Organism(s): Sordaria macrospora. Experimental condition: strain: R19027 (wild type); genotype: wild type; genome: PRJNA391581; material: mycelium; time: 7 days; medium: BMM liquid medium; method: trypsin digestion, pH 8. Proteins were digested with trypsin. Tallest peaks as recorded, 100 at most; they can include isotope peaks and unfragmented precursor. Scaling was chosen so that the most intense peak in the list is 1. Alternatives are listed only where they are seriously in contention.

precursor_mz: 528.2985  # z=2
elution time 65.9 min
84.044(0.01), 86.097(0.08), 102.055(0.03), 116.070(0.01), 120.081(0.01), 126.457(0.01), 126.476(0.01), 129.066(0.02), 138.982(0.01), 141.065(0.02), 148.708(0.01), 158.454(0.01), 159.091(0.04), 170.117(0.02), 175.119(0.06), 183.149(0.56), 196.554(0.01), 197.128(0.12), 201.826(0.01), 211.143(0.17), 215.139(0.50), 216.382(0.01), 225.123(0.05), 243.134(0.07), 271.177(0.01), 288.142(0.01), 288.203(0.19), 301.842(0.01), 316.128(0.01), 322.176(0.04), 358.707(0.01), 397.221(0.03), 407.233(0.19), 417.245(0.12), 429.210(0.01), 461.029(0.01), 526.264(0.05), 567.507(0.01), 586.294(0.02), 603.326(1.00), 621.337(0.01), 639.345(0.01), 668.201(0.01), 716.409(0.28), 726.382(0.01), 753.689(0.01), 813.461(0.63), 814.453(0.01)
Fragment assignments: immonium E-H2O 84.044; immonium L/I 86.097; a1 102.055; immonium W 159.091; y1 175.119; int LP-CO 183.149; int LP 211.143; a2 215.139; b2-H2O 225.123; b2 243.134; y2-NH3 271.177; y2 288.203; int WE 316.128; b3-H2O 322.176; y5++ 358.707; int PIW 397.221; y6++ 407.233; y3 417.245; int IWE 429.210; int PIWE 526.264; y4-NH3 586.294; y4 603.326; b5-H2O 621.337; b5 639.345; y5 716.409; y6 813.461
Peptide call: ELPIWELR (99%)
Chemical formula: C50H78N12O13 | Monoisotopic mass: 1054.5811 Da | Precursor mass error: +1.2 ppm | Cleavages seen: 6 of 7 | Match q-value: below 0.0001 | Neutral mass: 1054.582 Da